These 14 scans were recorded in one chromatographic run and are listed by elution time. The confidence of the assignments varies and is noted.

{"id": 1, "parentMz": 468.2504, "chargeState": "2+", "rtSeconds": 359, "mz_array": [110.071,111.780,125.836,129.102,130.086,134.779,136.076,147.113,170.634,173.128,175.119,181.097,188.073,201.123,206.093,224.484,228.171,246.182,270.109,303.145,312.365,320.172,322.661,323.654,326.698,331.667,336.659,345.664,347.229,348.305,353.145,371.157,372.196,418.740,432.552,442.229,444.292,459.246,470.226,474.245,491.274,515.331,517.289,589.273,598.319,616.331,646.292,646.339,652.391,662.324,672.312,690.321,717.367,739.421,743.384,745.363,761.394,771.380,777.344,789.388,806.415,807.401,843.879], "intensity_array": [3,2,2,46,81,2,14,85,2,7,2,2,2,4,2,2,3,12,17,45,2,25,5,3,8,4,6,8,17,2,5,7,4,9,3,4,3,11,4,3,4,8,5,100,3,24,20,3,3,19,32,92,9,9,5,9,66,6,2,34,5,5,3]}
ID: YRPGDTVK - 99%
Matched intensity: 82%
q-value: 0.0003
Fragment matches:
- y1-H2O, 129.102
- y1-NH3, 130.086
- imm. Y, 136.076
- y1, 147.113
- internal TV-CO, 173.128
- internal TV, 201.123
- y2-H2O, 228.171
- y2, 246.182
- internal PGD, 270.109
- b2-NH3, 303.145
- b2, 320.172
- b6-H2O²⁺, 336.659
- b6²⁺, 345.664
- y3, 347.229
- internal PGDT, 371.157
- prec-H2O²⁺, 459.246
- internal PGDTV, 470.226
- b4, 474.245
- b5, 589.273
- y6-H2O, 598.319
- y6, 616.331
- a6, 662.324
- b6-H2O, 672.312
- b6, 690.321
- a7, 761.394
- b7-H2O, 771.380
- b7, 789.388

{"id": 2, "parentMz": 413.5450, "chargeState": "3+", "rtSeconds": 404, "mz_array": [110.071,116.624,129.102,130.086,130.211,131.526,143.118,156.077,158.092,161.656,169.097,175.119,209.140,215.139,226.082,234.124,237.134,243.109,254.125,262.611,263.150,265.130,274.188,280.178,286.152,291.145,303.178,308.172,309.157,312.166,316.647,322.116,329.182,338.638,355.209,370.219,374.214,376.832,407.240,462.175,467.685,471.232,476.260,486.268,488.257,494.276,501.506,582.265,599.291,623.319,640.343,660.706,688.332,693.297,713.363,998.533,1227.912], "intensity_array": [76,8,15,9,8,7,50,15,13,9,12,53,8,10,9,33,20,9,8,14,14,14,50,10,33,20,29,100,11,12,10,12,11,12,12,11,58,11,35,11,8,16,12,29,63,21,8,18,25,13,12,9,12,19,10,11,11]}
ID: [+57.0215]-LHVSEQNAQR - 50%; else LH[+57.0215]VSEQNAQR - 25%
Fragment matches (top candidate):
- imm. H, 110.071
- a1, 143.118
- y1-NH3, 158.092
- y1, 175.119
- internal HV-CO, 209.140
- internal HV, 237.134
- internal QN, 243.109
- a2, 280.178
- y2-NH3, 286.152
- y2, 303.178
- b2, 308.172
- y3, 374.214
- b3, 407.240
- y4-NH3, 471.232
- b4-H2O, 476.260
- y4, 488.257
- b4, 494.276
- y5-NH3, 599.291
- b5, 623.319

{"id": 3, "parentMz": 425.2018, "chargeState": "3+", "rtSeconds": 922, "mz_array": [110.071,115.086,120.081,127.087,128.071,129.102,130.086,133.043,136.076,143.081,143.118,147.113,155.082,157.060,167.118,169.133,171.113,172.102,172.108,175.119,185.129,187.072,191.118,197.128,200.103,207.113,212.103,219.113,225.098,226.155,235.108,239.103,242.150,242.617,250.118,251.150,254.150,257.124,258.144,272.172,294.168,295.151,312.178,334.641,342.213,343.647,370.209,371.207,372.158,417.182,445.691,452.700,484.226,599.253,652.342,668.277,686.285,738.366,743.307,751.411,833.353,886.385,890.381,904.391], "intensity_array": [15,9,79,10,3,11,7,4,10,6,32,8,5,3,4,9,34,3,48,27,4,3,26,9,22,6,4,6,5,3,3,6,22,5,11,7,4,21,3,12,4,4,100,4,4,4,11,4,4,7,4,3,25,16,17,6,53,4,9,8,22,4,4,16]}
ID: [+57.0215]-AAGLAFSDGDHR - 70%
Fragment matches:
- imm. H, 110.071
- imm. F, 120.081
- internal GL-CO, 143.118
- internal GL, 171.113
- a2, 172.108
- y1, 175.119
- internal LA, 185.129
- internal AF-CO, 191.118
- b2, 200.103
- internal FS-CO, 207.113
- internal AF, 219.113
- internal FS, 235.108
- internal AGL, 242.150
- y4²⁺, 242.617
- b3, 257.124
- y2-H2O, 294.168
- y2-NH3, 295.151
- y2, 312.178
- y6-H2O²⁺, 334.641
- a4, 342.213
- y6²⁺, 343.647
- b4, 370.209
- y7²⁺, 417.182
- y8²⁺, 452.700
- y4, 484.226
- y5, 599.253
- y6-H2O, 668.277
- y6, 686.285
- y7, 833.353
- y8-H2O, 886.385
- y8, 904.391

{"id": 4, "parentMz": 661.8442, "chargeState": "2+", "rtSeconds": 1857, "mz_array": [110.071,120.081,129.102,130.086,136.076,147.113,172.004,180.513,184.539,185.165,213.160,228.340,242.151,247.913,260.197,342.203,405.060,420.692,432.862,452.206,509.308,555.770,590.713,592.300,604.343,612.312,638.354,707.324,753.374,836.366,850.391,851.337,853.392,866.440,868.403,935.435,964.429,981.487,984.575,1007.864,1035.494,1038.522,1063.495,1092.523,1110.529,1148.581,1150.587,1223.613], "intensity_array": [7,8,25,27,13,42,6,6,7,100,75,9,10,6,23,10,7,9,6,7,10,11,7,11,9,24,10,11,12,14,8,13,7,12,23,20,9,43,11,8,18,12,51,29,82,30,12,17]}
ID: VLELDDEVQIK, carrying a sodium ion in place of a proton (+21.982 Da) at an undetermined site - 90%
Fragment matches:
- y1-H2O, 129.102
- y1-NH3, 130.086
- y1, 147.113
- a2, 185.165
- b2, 213.160
- internal QI, 242.151
- y2, 260.197
- b3, 342.203
- y9²⁺, 555.770
- y10²⁺, 612.312
- y5, 638.354
- y6, 753.374
- b7, 836.366
- y7-H2O, 850.391
- y7, 868.403
- b8, 935.435
- y8, 981.487
- a9, 1035.494
- b9, 1063.495
- y9-H2O, 1092.523
- y9, 1110.529
- y10, 1223.613

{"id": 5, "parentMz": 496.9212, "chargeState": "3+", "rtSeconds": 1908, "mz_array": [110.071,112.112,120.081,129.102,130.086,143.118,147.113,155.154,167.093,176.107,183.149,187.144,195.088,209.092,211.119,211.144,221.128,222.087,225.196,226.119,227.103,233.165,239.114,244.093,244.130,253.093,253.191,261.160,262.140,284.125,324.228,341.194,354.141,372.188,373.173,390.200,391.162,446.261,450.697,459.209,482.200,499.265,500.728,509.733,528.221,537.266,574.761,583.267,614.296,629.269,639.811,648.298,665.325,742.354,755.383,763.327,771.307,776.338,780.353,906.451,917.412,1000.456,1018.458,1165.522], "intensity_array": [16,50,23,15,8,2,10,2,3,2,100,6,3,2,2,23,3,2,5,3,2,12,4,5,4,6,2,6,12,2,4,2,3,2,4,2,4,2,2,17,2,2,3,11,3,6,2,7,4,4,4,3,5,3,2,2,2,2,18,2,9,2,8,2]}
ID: [+26.0157]-ALLFTHDQFQDK - 85%
Matched intensity: 77%
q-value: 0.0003
Fragment matches:
- imm. H, 110.071
- imm. F, 120.081
- y1-H2O, 129.102
- y1-NH3, 130.086
- y1, 147.113
- a2, 183.149
- internal TH-CO, 211.119
- b2, 211.144
- internal LF-CO, 233.165
- internal TH, 239.114
- internal DQ, 244.093
- y2-H2O, 244.130
- internal HD, 253.093
- internal LF, 261.160
- y2, 262.140
- b3, 324.228
- internal THD, 354.141
- y3-H2O, 372.188
- y3-NH3, 373.173
- y3, 390.200
- internal DQF, 391.162
- y7-NH3²⁺, 450.697
- y7²⁺, 459.209
- internal THDQ, 482.200
- internal LFTH, 499.265
- y8-H2O²⁺, 500.728
- y8²⁺, 509.733
- internal HDQF, 528.221
- y4, 537.266
- y9²⁺, 583.267
- y10²⁺, 639.811
- y5-NH3, 648.298
- y5, 665.325
- y6-NH3, 763.327
- y6, 780.353
- y7, 917.412
- y8-H2O, 1000.456
- y8, 1018.458
- y9, 1165.522

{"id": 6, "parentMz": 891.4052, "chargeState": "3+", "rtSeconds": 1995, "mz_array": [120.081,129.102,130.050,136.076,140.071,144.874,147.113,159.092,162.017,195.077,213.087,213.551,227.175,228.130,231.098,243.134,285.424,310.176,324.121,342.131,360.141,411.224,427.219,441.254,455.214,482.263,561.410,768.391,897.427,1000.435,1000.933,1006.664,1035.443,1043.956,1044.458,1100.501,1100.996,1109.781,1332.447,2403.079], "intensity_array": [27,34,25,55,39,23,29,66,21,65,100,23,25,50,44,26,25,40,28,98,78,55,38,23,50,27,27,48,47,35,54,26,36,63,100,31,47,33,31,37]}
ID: ETEILSGSWTEQTYQEGTQATYK with a sodium ion in place of a proton (+21.982 Da); the site is not settled - 90%
Fragment matches:
- y1-H2O, 129.102
- imm. Y, 136.076
- y1, 147.113
- imm. W, 159.092
- b2-H2O, 213.087
- internal IL, 227.175
- b2, 231.098
- internal EI, 243.134
- y2, 310.176
- b3-H2O, 342.131
- b3, 360.141
- y3, 411.224
- b4-H2O, 455.214
- y4, 482.263
- y7, 768.391
- y8, 897.427
- y17²⁺, 1000.435
- y17²⁺ isotope, 1000.933
- y18-NH3²⁺, 1035.443
- y18²⁺, 1043.956
- y18²⁺ isotope, 1044.458
- y19²⁺, 1100.501
- y19²⁺ isotope, 1100.996

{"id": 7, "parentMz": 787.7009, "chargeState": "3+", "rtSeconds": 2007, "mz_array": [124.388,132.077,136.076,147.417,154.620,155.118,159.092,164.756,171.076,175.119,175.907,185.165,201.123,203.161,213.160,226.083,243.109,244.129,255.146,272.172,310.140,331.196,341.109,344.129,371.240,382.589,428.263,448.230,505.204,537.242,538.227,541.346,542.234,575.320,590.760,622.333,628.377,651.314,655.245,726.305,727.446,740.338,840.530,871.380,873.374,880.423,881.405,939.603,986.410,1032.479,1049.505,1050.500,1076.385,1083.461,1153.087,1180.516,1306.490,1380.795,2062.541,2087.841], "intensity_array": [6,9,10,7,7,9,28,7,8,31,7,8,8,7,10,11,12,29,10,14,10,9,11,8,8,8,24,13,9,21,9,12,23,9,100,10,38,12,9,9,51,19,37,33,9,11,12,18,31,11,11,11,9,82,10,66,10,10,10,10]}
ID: LDGN[+0.9840]HITQTSLPPDMYEC[+57.0215]LR - 85%
Matched intensity: 44%
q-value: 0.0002
Fragment matches:
- imm. Y, 136.076
- y1, 175.119
- a2, 201.123
- internal PPD, 310.140
- internal PDM, 344.129
- y3, 448.230
- b5, 538.227
- y8²⁺, 542.234
- y9²⁺, 590.760
- b6, 651.314
- y5, 740.338
- y6, 871.380
- b8, 880.423
- y7, 986.410
- y8, 1083.461
- y9, 1180.516

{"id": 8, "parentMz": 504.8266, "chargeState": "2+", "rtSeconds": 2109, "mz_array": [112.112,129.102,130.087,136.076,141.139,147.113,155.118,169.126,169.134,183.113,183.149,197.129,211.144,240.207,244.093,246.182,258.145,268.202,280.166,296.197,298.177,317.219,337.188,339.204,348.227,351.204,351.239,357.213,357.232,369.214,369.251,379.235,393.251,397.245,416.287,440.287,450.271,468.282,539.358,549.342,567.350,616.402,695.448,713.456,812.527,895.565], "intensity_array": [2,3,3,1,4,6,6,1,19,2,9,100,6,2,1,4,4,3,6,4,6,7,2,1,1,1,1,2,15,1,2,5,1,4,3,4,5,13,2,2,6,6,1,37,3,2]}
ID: [+26.0157]-IGVPLSVAVK - 75%
Fragment matches:
- a1, 112.112
- y1-H2O, 129.102
- y1-NH3, 130.087
- y1, 147.113
- a2, 169.134
- internal PL-CO, 183.149
- b2, 197.129
- internal PL, 211.144
- y2, 246.182
- internal SVA, 258.145
- a3, 268.202
- internal PLS-H2O, 280.166
- b3, 296.197
- internal PLS, 298.177
- y3, 317.219
- y7-H2O²⁺, 348.227
- internal SVAV, 357.213
- y7²⁺, 357.232
- b4, 393.251
- internal VPLS, 397.245
- y4, 416.287
- internal PLSVA, 468.282
- internal PLSVAV, 567.350
- y6, 616.402
- y7-H2O, 695.448
- y7, 713.456
- y8, 812.527

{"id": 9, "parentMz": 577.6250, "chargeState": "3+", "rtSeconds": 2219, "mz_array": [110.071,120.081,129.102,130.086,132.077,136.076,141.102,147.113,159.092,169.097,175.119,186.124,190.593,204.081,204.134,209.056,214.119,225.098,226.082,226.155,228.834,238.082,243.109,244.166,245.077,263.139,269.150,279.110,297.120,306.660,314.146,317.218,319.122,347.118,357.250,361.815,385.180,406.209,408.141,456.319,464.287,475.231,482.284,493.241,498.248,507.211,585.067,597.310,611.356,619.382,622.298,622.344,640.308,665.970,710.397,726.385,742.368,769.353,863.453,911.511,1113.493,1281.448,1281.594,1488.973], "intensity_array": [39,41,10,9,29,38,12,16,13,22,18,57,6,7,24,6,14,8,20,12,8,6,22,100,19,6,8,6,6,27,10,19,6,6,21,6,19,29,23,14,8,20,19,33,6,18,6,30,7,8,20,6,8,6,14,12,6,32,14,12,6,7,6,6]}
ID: [+26.0157]-IEHSFEVDEYVLPK - 85%
Matched intensity: 53%
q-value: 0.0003
Fragment matches:
- imm. H, 110.071
- imm. F, 120.081
- y1-H2O, 129.102
- y1-NH3, 130.086
- imm. Y, 136.076
- y1, 147.113
- internal HS, 225.098
- y2-H2O, 226.155
- y2, 244.166
- internal DE, 245.077
- internal YV, 263.139
- b2, 269.150
- y3, 357.250
- b6²⁺, 385.180
- b3, 406.209
- internal DEY, 408.141
- y4, 456.319
- b4-H2O, 475.231
- b4, 493.241
- internal VDEY, 507.211
- y5, 619.382
- b5-H2O, 622.298
- b5, 640.308
- b6, 769.353
- y7, 863.453

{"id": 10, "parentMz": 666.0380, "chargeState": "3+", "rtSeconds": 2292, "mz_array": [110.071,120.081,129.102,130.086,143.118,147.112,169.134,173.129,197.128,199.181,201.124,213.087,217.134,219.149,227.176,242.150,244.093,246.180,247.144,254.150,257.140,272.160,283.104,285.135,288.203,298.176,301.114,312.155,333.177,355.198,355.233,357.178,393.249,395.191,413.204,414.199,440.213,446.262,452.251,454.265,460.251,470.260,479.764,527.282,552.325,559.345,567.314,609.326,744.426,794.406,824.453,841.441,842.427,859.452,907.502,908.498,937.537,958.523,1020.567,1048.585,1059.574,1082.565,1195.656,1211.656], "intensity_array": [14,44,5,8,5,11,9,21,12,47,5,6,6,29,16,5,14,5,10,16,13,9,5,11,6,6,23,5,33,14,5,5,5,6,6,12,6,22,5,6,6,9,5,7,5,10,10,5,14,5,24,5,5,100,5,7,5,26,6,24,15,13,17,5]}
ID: LIQDPVTGLTVN[+0.9840]GQIIGEK - 99%
Matched intensity: 69%
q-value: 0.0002
Fragment matches:
- y1-H2O, 129.102
- y1-NH3, 130.086
- y1, 147.112
- internal PV-CO, 169.134
- internal VT-CO, 173.129
- internal PV, 197.128
- a2, 199.181
- internal VT, 201.124
- internal DP, 213.087
- b2, 227.176
- internal IQ, 242.150
- internal QD, 244.093
- internal TGL-H2O, 254.150
- internal TGL, 272.160
- internal PVT, 298.176
- internal N[+0.9840]GQ, 301.114
- internal DPV, 312.155
- y3, 333.177
- internal PVTG, 355.198
- b3, 355.233
- internal IQD, 357.178
- internal DPVT, 413.204
- internal N[+0.9840]GQI, 414.199
- internal QDPV, 440.213
- y4, 446.262
- b4-H2O, 452.251
- b4, 470.260
- y9²⁺, 479.764
- y5, 559.345
- b5, 567.314
- y7, 744.426
- b8, 824.453
- y8-H2O, 841.441
- y8-NH3, 842.427
- y8, 859.452
- b9, 937.537
- y9, 958.523
- b10-H2O, 1020.567
- y10, 1059.574
- y12-H2O, 1211.656

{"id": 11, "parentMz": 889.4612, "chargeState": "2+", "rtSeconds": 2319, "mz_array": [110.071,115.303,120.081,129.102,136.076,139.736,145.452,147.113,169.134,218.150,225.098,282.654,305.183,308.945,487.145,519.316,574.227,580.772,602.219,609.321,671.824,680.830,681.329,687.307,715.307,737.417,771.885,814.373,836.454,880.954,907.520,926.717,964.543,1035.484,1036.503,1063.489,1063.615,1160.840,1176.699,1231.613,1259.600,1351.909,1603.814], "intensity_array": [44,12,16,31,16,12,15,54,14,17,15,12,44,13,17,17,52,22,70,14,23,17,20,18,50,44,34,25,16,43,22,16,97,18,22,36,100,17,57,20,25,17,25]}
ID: no peptide assigned

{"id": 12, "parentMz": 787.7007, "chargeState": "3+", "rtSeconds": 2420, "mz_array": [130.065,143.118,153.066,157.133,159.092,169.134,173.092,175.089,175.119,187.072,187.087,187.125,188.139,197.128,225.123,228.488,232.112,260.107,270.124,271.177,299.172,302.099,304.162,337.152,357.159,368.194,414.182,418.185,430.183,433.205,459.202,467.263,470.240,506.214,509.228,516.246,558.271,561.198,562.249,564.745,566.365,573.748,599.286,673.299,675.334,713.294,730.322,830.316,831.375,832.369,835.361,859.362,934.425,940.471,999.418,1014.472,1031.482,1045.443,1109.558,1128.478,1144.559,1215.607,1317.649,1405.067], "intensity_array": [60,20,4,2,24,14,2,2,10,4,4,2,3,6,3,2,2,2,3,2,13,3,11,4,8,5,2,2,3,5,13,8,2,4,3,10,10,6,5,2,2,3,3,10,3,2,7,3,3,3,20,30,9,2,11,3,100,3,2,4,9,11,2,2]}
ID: [+57.0215]-IQC[+57.0215]VDGEWTALPVC[+57.0215]IEEER - 75%
Fragment matches:
- a1, 143.118
- imm. W, 159.092
- internal PV-CO, 169.134
- internal TA, 173.092
- y1, 175.119
- internal GE, 187.072
- internal PV, 197.128
- internal C[+57.0215]V-CO, 232.112
- internal C[+57.0215]V, 260.107
- a2, 271.177
- b2, 299.172
- internal DGE, 302.099
- y2, 304.162
- internal PVC[+57.0215], 357.159
- y6²⁺, 418.185
- y3, 433.205
- b3, 459.202
- internal LPVC[+57.0215], 470.240
- y8²⁺, 516.246
- b4, 558.271
- y4, 562.249
- internal PVC[+57.0215]IE, 599.286
- b5, 673.299
- y5, 675.334
- b6-NH3, 713.294
- b6, 730.322
- y6, 835.361
- b7, 859.362
- y7, 934.425
- y8, 1031.482
- b8, 1045.443
- b9-H2O, 1128.478
- y9, 1144.559
- y10, 1215.607

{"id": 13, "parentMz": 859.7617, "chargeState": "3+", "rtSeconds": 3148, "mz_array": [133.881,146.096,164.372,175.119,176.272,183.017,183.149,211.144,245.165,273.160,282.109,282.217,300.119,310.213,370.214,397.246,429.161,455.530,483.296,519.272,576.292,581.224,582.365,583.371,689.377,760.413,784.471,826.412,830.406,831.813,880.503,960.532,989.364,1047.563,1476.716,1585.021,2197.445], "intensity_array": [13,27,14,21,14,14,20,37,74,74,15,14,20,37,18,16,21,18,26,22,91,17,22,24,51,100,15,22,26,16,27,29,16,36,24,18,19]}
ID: [+26.0157]-VFPLVSC[+57.0215]VSSPSDESTVALGC[+57.0215]LAR - 40%
Fragment matches:
- y1, 175.119
- internal PL-CO, 183.149
- internal PL, 211.144
- a2, 245.165
- b2, 273.160
- internal PSD-H2O, 282.109
- internal PSD, 300.119
- internal PLV, 310.213
- b3, 370.214
- internal PLVS, 397.246
- internal PSDE, 429.161
- b4, 483.296
- y4, 519.272
- y5, 576.292
- b5, 582.365
- y6, 689.377
- y7, 760.413
- y9, 960.532
- y10, 1047.563

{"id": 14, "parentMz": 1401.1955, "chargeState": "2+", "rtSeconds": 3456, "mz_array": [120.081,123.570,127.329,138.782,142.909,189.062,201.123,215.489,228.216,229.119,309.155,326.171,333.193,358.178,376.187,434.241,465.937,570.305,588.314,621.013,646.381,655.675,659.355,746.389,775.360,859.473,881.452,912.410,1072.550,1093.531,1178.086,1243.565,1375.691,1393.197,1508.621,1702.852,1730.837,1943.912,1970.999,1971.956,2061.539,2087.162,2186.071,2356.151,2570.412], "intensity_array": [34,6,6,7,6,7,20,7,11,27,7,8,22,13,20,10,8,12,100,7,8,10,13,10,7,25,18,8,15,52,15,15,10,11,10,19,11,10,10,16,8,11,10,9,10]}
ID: EVFAPSSIFQDNFLIPDISAPGTWK, carrying a sodium ion in place of a proton (+21.982 Da) at an undetermined site - 90%
Fragment matches:
- imm. F, 120.081
- a2, 201.123
- b2, 229.119
- internal IPD, 326.171
- y2, 333.193
- b3-H2O, 358.178
- b3, 376.187
- y3, 434.241
- y5-H2O, 570.305
- y5, 588.314
- y6, 659.355
- y7, 746.389
- y8, 859.473
- y21²⁺, 1178.086
- b11, 1243.565
- a15, 1702.852
- b15, 1730.837
- y17, 1970.999

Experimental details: Cleaved with trypsin. The instrument used was Q Exactive.